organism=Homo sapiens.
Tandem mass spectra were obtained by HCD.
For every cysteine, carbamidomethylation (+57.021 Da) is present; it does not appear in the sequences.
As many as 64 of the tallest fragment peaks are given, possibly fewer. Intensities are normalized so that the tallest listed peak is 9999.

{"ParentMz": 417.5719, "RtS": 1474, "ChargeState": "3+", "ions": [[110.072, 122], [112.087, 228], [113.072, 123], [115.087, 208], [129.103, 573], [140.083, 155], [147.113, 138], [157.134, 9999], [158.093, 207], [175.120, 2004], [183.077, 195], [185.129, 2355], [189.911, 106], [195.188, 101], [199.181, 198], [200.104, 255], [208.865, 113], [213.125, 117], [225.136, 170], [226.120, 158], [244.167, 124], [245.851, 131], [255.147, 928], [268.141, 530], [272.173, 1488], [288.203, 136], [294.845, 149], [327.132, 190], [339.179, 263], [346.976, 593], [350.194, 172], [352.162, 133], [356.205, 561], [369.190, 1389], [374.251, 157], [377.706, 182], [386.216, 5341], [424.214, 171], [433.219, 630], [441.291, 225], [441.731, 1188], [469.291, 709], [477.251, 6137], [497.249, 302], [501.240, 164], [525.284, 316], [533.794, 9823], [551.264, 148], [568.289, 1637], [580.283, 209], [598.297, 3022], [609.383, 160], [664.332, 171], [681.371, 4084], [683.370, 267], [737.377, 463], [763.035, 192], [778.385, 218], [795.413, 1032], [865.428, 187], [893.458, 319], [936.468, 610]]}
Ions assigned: 112.087 -> Imm-R-NH3, 157.134 -> a2, 158.093 -> y1-NH3, 175.120 -> y1, 185.129 -> b2, 200.104 -> int. AQ, 255.147 -> y2-NH3, 272.173 -> y2, 327.132 -> int. PDN, 356.205 -> int. AQR, 369.190 -> y3-NH3, 377.706 -> y6²⁺, 386.216 -> y3, 433.219 -> y7-NH3²⁺, 441.731 -> y7²⁺, 469.291 -> int. IAQR, 477.251 -> y8²⁺, 497.249 -> int. QRPD, 501.240 -> y4, 525.284 -> y9-NH3²⁺, 533.794 -> y9²⁺, 580.283 -> y5-H2O, 598.297 -> y5, 737.377 -> y6-NH3, 865.428 -> y7-NH3, 936.468 -> y8-NH3
Candidates, best first: {"AIIAQRPDNPR": 0.99}
Calculated mass: 1249.6891 Da
Precursor mass error: +3.8 ppm
Bonds covered: 9 of 10
Organism: Homo sapiens